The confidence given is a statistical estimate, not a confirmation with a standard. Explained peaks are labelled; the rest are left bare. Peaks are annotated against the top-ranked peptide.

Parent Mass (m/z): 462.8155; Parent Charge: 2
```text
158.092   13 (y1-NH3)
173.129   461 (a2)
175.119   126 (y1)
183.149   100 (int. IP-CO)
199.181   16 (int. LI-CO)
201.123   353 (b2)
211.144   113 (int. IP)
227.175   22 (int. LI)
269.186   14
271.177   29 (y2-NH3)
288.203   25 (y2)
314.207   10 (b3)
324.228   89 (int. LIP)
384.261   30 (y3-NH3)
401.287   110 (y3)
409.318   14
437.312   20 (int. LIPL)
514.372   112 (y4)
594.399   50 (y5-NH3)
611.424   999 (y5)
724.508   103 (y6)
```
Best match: SLIPLLLR
Reliability: 99%
Modified residues: none
Chemical formula: C44H81N11O10
Precursor mass error: -0.4 ppm
Explained intensity: 99%
Bonds covered: 6 of 7
Measured neutral mass: 923.616 Da

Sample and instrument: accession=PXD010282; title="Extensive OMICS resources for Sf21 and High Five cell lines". The study covers Spodoptera frugiperda and Trichoplusia ni. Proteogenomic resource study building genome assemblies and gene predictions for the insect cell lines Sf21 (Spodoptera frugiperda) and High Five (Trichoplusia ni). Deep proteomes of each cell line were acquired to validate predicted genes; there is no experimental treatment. Experimental condition: strain: Sf21; material: cells; extract: tryptic peptides, high pH reversed-phase prefractionated; method: MaxQuant Andromeda peak list, HCD FTMS. Proteins were subjected to digestion with trypsin. Where isotope peaks gave a fragment's charge, it was converted to its singly charged m/z.